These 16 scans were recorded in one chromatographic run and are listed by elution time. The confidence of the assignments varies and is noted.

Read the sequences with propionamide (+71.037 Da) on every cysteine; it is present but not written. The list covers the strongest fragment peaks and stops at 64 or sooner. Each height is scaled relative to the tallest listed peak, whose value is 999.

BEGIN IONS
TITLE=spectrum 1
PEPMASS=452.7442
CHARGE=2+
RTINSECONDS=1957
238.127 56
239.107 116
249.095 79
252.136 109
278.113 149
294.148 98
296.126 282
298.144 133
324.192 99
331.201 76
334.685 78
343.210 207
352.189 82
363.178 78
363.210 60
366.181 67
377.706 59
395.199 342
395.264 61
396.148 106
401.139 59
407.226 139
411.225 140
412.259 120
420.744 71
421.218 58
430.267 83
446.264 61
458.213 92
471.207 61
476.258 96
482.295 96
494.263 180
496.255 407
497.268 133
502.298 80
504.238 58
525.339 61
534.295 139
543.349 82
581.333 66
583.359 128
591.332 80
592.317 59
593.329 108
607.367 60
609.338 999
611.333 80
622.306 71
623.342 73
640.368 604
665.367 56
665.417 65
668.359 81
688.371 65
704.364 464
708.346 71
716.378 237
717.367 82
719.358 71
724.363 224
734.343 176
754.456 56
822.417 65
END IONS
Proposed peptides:
- SLD[Dehydrated]LVTM[Oxidation]K (90%)
Chemical formula: C39H69N9O13S
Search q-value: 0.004
Observed mass: 903.474 Da
Residues whose order the peaks leave open: S1-L2, M7-K8
Assigned peaks: {"640.368": "y6-64", "704.364": "y6", "395.199": "y3", "494.263": "y4", "411.225": "b4", "298.144": "b3", "593.329": "b6-18", "294.148": "y2", "476.258": "y4-18", "430.267": "y4-64", "543.349": "y5-64", "611.333": "b6", "420.744": "p-64^2"}

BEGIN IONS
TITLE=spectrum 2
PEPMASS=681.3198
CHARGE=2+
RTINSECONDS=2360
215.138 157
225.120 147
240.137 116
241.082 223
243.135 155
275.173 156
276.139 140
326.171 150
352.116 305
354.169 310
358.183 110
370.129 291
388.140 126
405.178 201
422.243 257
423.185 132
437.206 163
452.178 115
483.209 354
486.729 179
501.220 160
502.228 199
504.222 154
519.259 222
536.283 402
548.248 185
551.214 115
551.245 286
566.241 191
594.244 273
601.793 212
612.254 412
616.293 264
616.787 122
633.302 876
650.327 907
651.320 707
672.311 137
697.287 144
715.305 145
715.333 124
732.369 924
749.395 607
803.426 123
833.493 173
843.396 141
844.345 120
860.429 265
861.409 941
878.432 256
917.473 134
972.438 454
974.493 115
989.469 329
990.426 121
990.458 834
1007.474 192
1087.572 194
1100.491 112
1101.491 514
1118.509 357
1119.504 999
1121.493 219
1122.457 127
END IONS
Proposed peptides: unassigned
Observed mass: 1360.625 Da

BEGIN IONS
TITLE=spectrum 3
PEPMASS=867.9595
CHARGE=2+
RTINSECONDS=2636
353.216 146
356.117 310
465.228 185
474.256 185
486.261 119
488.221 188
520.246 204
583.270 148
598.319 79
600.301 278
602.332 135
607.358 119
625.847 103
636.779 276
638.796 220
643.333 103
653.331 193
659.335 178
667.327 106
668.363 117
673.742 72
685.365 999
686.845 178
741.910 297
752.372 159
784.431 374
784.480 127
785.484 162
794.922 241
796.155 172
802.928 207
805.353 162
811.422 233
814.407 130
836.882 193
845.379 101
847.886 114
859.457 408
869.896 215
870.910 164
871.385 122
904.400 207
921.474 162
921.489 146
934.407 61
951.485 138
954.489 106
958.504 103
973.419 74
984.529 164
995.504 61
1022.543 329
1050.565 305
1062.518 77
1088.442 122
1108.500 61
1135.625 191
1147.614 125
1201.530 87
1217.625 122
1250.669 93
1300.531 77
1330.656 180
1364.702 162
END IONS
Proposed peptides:
- IGSLDNITHVPGGGNK[Formyl]K (80%)
- IGSLDNITHVPGGGNKK[Formyl] (5%)
- something unlisted (15%)
Protein match: Microtubule-associated protein tau (MAPT, P10636)
Position in protein: 671-687
Taxon: Homo sapiens
Observed mass: 1733.904 Da
Assigned peaks (top candidate): {"685.365": "y7", "859.457": "p-17^2", "784.431": "y8", "1022.543": "y10", "1050.565": "b10", "600.301": "b6", "794.922": "b16^2", "811.422": "y16^2", "1135.625": "y11", "1364.702": "y13", "583.270": "b6-17", "353.216": "b4-18", "921.489": "y9", "951.485": "b9", "1147.614": "b11", "486.261": "b5"}

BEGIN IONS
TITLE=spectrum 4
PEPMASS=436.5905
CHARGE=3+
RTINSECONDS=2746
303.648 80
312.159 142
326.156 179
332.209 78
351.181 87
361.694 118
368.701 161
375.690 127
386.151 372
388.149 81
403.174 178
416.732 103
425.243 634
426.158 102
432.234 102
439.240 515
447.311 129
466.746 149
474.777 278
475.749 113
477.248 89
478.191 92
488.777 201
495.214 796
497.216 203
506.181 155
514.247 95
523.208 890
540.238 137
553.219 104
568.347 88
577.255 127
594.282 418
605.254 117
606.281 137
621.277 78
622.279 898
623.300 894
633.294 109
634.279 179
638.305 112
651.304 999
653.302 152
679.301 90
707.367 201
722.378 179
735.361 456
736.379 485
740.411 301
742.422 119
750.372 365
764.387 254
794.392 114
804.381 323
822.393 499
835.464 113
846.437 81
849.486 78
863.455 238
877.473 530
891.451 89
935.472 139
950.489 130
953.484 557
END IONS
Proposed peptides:
- IIKPCNHVLSL (50%)
- something unlisted (50%)
Observed mass: 1306.750 Da
Assigned peaks: {"953.484": "y8", "877.473": "b7", "439.240": "b7^2", "740.411": "b6", "488.777": "b8^2", "935.472": "y8-18", "477.248": "y8^2", "568.347": "y5"}

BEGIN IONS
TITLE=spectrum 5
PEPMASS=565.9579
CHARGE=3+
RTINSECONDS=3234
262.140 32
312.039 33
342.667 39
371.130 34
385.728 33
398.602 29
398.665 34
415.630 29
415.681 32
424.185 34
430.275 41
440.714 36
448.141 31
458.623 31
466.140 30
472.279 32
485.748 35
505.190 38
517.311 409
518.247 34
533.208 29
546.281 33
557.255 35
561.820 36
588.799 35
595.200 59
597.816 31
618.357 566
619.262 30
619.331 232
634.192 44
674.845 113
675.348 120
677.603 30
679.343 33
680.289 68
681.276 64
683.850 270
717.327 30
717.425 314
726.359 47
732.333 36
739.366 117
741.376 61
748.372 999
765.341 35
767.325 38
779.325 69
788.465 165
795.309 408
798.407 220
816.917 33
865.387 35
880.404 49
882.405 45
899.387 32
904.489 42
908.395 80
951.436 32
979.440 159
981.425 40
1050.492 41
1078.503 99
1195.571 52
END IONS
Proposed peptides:
- TVEEAENIAVTSGVVR plus a sodium ion in place of a proton (+21.982 Da), site not determined (90%)
Protein match: Gamma-synuclein (SNCG, O76070)
Position in protein: 81-96
Taxon: Homo sapiens
Observed mass: 1694.852 Da
Assigned peaks: {"748.372": "y14^2", "618.357": "y6", "517.311": "y5", "795.309": "b7", "717.425": "y7", "683.850": "y13^2", "619.331": "y12^2", "788.465": "y8", "979.440": "b9", "675.348": "y13-17^2", "739.366": "y14-18^2", "674.845": "y13-18^2", "1078.503": "b10", "908.395": "b8", "681.276": "b6", "880.404": "a8", "430.275": "y4", "385.728": "y8-18^2", "951.436": "a9"}

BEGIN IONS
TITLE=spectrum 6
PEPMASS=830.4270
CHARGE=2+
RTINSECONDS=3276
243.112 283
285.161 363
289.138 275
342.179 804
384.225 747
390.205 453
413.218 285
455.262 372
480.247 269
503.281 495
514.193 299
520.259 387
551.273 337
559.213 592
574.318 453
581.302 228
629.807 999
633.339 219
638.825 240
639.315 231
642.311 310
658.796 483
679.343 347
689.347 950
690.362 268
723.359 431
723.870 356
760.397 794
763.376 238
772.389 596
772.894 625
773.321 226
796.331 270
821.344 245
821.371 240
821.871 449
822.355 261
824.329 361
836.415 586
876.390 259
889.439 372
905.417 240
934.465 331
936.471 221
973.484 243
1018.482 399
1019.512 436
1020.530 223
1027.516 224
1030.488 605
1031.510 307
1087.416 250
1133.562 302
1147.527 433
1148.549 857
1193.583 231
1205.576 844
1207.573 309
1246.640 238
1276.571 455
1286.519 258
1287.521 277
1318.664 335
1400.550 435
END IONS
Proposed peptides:
- VNQIGS[Formyl]VTEAIQACK (70%)
- VNQIGSVT[Formyl]EAIQACK (5%)
- something unlisted (25%)
Observed mass: 1658.839 Da
Assigned peaks (top candidate): {"1148.549": "y10", "1205.576": "y11", "342.179": "b3", "384.225": "internal AIQA", "772.894": "y14-17^2 M+1", "772.389": "y14-17^2", "520.259": "y4", "455.262": "b4", "723.870": "y13^2", "1318.664": "y12", "934.465": "y8", "413.218": "internal NQIG", "1027.516": "b10", "633.339": "y5"}

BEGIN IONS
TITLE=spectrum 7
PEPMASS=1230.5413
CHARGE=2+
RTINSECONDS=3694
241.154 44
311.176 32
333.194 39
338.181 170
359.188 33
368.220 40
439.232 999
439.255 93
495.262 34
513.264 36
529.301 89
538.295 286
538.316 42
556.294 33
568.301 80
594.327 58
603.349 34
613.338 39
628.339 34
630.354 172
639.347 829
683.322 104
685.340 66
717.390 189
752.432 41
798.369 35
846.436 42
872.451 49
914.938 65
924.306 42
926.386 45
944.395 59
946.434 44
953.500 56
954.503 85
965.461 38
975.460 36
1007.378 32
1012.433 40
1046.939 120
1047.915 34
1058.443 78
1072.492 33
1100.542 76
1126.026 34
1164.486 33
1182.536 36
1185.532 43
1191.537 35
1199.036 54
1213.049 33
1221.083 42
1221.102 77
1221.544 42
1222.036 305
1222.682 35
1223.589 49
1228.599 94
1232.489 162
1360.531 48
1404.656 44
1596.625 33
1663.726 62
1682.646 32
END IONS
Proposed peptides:
- [Formyl]-LIEAEDNMNCQM[Oxidation]SNITVTYR (65%)
- something unlisted (35%)
Observed mass: 2459.068 Da
Assigned peaks: {"439.232": "y3", "639.347": "y5", "1222.036": "p-17^2", "538.295": "y4", "338.181": "y2", "1232.489": "b10", "1228.599": "y10", "1058.443": "b9", "1100.542": "y9", "944.395": "b8", "953.500": "y8", "1360.531": "b11", "926.386": "b8-18", "1221.544": "p-18^2", "752.432": "y6"}

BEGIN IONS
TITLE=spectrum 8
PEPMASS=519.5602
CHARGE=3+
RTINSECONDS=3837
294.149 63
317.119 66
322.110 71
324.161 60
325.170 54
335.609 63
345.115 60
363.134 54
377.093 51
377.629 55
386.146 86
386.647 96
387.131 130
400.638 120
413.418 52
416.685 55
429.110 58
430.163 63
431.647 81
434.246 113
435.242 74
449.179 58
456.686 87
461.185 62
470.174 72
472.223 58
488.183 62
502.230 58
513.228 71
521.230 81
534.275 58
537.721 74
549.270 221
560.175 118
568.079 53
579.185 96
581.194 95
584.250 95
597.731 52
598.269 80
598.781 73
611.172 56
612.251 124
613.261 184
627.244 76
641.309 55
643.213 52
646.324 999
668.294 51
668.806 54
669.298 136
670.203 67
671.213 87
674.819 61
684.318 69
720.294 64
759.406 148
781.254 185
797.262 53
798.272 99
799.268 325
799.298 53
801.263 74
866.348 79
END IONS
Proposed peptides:
- GYLGPEQLPDCLK with an iron(III) ion in place of three protons (+52.911 Da) (unlocalised) (90%)
Protein match: Malate dehydrogenase, mitochondrial (MDH2, P40926)
Position in protein: 79-91
Taxon: Homo sapiens
Observed mass: 1555.659 Da
Assigned peaks: {"646.324": "y5", "549.270": "y4", "759.406": "y6", "387.131": "internal PDC", "612.251": "y10^2", "434.246": "y3", "798.272": "b7", "670.203": "b6"}

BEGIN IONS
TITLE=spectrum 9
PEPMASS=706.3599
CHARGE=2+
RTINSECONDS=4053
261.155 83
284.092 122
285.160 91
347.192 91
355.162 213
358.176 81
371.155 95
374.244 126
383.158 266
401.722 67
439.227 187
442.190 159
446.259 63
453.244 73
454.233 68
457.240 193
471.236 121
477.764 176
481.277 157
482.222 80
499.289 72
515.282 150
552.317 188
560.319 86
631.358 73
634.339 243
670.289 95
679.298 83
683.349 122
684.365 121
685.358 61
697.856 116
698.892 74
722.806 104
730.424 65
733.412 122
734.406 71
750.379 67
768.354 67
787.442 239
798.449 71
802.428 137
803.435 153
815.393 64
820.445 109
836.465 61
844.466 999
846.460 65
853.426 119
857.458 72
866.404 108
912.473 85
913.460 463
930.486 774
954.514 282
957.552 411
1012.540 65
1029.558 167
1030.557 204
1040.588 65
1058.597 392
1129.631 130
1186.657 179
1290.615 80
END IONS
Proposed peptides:
- ENVVQSVTSVAEK with a sodium ion in place of a proton (+21.982 Da); the site is not settled (40%)
- something unlisted (60%)
Observed mass: 1410.705 Da
Assigned peaks: {"930.486": "y9-18", "634.339": "y6", "1030.557": "y10-17", "1029.558": "y10-18", "515.282": "y5-18", "802.428": "y8-18", "733.412": "y7", "820.445": "y8", "347.192": "y3", "679.298": "b6", "401.722": "y8-18^2", "446.259": "y4"}

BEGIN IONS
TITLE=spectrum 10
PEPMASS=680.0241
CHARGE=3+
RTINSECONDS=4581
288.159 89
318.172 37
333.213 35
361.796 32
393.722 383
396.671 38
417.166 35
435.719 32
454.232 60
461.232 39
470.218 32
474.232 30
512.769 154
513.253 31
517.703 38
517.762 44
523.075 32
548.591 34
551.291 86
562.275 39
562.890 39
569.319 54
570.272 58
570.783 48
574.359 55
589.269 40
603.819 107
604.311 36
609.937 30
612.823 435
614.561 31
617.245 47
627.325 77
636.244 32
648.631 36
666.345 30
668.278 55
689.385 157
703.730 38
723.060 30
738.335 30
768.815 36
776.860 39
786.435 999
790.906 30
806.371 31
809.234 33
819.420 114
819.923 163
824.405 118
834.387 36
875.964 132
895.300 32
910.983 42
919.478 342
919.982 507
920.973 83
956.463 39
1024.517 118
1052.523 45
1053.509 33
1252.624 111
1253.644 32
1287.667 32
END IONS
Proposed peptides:
- SLSLGGHVGFD[Dehydrated]SLPDQLVSK (55%)
- SLSLGGHVGFDS[Dehydrated]LPDQLVSK (20%)
- something unlisted (25%)
Observed mass: 2037.050 Da
Assigned peaks (top candidate): {"786.435": "y7", "919.982": "y18^2 M+1", "393.722": "y7^2", "919.478": "y18^2", "819.923": "y16^2 M+1", "689.385": "y6", "875.964": "y17^2", "1024.517": "a11", "819.420": "y16^2", "1252.624": "b13", "288.159": "b3", "454.232": "internal LPDQ", "570.272": "b12^2", "574.359": "y5", "1052.523": "b11", "517.762": "b11-18^2", "333.213": "y3", "1287.667": "y12", "666.345": "b14-18^2", "790.906": "y15^2"}

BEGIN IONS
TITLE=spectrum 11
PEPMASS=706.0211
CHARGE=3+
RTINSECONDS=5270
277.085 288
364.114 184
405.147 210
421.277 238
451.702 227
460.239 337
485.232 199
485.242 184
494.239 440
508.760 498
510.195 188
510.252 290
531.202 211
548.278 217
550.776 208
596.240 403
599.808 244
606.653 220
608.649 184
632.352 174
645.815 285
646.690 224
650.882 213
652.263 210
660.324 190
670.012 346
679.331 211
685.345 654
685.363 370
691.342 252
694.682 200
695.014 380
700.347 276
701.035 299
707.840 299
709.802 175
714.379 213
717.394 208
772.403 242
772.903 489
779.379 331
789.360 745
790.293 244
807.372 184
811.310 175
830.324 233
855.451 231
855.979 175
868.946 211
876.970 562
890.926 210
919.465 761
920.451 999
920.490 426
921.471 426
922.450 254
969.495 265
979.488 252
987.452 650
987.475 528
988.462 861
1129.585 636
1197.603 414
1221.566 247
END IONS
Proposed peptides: none found
Observed mass: 2115.041 Da

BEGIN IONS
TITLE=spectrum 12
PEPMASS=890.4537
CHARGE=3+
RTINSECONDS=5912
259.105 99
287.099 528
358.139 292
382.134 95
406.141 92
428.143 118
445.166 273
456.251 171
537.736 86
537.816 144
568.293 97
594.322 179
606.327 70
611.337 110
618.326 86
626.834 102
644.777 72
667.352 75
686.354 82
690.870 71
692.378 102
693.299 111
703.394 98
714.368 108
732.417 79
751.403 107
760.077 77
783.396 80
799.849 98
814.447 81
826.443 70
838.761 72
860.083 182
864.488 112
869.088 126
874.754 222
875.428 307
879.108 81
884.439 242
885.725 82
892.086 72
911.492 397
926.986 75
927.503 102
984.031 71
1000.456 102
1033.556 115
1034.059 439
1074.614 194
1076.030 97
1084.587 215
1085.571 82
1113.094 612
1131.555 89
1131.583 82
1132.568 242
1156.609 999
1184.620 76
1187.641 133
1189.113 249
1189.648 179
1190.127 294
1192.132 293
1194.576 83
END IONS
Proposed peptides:
- DGNASGTTLLEALDCILPPTRPTDK (90%)
Chemical formula: C113H189N31O41S
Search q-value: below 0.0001
Observed mass: 2668.339 Da
Residues whose order the peaks leave open: D1-N3, T8-L9, L10-L17, P19-K25
Assigned peaks: {"1156.609": "y21^2", "1113.094": "y20^2", "287.099": "b3", "1034.059": "y18^2", "911.492": "y8", "1192.132": "y22^2", "358.139": "b4", "445.166": "b5", "884.439": "p-18^3", "1084.587": "y19^2", "456.251": "y8^2", "428.143": "b5-17", "259.105": "a3", "814.447": "y7", "926.986": "y16^2"}

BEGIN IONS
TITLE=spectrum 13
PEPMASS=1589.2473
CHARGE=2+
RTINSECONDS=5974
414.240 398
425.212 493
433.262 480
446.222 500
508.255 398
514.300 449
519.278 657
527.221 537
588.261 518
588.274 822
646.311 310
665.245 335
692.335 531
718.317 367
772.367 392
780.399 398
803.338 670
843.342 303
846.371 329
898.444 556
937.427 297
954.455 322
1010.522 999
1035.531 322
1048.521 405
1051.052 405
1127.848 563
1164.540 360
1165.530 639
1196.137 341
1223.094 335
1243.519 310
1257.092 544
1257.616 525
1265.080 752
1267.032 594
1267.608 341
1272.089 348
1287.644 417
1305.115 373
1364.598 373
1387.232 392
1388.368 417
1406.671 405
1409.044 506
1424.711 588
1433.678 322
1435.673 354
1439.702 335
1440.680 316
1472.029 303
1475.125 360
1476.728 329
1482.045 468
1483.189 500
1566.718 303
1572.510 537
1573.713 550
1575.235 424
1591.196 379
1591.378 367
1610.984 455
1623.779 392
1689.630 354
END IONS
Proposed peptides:
- NPVNYFAEVEQIAFDPSNMPPGIEASPDK isolated at M+1 (30%)
- NPVNYFAEVEQIAFDPSN[Deamidated]MPPGIEASPDK (15%)
- NPVNYFAEVEQ[Deamidated]IAFDPSNMPPGIEASPDK (10%)
- something unlisted (45%)
Observed mass: 3176.480 Da (M+1 peak)
Assigned peaks (top candidate): {"1010.522": "y10", "588.274": "b5", "446.222": "y4", "1483.189": "y27^2", "425.212": "b4", "718.317": "b6-17", "1439.702": "y14", "1433.678": "y26^2", "646.311": "y6"}

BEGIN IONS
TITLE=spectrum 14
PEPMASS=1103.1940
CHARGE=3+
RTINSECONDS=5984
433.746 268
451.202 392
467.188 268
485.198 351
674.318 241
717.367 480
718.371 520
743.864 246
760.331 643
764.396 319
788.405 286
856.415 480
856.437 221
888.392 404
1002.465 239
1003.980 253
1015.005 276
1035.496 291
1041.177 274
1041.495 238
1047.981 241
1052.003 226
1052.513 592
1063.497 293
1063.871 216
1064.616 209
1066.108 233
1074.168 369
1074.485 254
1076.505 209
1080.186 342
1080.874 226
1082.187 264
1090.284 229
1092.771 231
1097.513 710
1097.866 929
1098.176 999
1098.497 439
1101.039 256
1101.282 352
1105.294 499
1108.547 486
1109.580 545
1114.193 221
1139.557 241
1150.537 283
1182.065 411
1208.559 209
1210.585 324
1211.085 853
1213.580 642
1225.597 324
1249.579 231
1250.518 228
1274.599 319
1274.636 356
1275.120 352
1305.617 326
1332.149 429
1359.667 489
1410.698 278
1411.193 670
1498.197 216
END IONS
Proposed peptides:
- ADQCTGLQGFLVFHSFGGGTGSGFTSLLM[Oxidation]ER (90%)
Chemical formula: C145H219N39O46S2
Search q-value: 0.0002
Observed mass: 3306.560 Da
Residues whose order the peaks leave open: A1-T5, G6-L7, F13-T20, S22-T25, S26-L28, M29-R31
Assigned peaks: {"1211.085": "y23^2 M+1", "1097.513": "p-17^3", "760.331": "b7", "1213.580": "y11", "1052.513": "y9-17", "1359.667": "y26^2", "1108.547": "y21^2", "1182.065": "y22^2", "888.392": "b8", "451.202": "y3", "1274.636": "y24^2", "1210.585": "y23^2", "764.396": "y6", "1074.485": "b10-18", "1047.981": "b20^2", "1139.557": "y10-17", "1002.465": "y19^2", "1052.003": "y20^2", "1076.505": "b21^2"}

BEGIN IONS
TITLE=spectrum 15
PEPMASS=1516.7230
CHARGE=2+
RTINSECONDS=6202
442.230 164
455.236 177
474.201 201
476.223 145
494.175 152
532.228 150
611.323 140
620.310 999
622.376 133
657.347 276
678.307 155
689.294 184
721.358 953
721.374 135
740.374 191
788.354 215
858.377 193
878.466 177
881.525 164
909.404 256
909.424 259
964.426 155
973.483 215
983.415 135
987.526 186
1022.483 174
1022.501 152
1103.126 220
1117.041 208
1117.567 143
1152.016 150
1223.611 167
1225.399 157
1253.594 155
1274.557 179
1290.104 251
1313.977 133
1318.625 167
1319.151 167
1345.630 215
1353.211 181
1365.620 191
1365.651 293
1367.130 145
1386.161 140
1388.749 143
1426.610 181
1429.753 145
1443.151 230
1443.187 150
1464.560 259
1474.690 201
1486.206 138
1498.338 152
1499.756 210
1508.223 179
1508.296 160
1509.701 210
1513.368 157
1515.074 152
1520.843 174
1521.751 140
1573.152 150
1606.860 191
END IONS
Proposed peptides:
- GVFHGIENFINEASYMSILGMTPGFGDK isolated at M+1 (35%)
- GVFHGIENFIN[Deamidated]EASYMSILGMTPGFGDK (5%)
- GVFHGIEN[Deamidated]FINEASYMSILGMTPGFGDK (5%)
- something unlisted (55%)
Observed mass: 3031.431 Da (M+1 peak)
Assigned peaks (top candidate): {"620.310": "y6", "721.358": "y7", "909.404": "y9", "1443.151": "b27^2", "474.201": "internal PGFGD", "740.374": "b7", "1022.501": "y10", "1117.567": "y11-18", "611.323": "b6"}

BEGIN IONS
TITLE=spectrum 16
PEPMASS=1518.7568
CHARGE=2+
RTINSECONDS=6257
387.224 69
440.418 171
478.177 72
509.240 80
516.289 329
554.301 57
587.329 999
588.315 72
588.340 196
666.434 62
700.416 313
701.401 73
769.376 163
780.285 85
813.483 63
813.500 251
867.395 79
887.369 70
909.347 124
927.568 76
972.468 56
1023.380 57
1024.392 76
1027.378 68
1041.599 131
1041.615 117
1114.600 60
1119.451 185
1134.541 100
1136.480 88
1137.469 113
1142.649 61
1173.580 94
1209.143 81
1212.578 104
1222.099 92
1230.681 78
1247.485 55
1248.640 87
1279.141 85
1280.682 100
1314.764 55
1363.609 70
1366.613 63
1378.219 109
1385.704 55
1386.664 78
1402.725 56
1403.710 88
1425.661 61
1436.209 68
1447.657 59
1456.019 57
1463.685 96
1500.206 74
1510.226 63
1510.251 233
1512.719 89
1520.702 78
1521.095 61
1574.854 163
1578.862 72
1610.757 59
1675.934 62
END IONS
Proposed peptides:
- MTCATDTNNIQVVFDAVTDIIIANNLR (99%)
Chemical formula: C129H214N36O44S2
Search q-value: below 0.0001
Protein match: Guanine nucleotide-binding protein G(o) subunit alpha (GNAO1, P09471)
Position in protein: 323-349
Taxon: Homo sapiens
Observed mass: 3035.499 Da
Residues whose order the peaks leave open: M1-T2, C3-A4, T5-N8, Q11-V12, F14-V17, D19-I20, N24-R27
Assigned peaks: {"587.329": "y5", "516.289": "y4", "700.416": "y6", "813.500": "y7", "1510.251": "p-17^2", "1119.451": "b10-17", "1574.854": "y14", "1041.599": "y9", "909.347": "b8", "1136.480": "b10", "478.177": "b4", "1363.609": "b12", "1142.649": "y10", "1023.380": "b9", "1402.725": "y25^2", "1247.485": "b11-17"}

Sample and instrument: This one is from Homo sapiens. The digestion used trypsin. MS used: timsTOF Pro.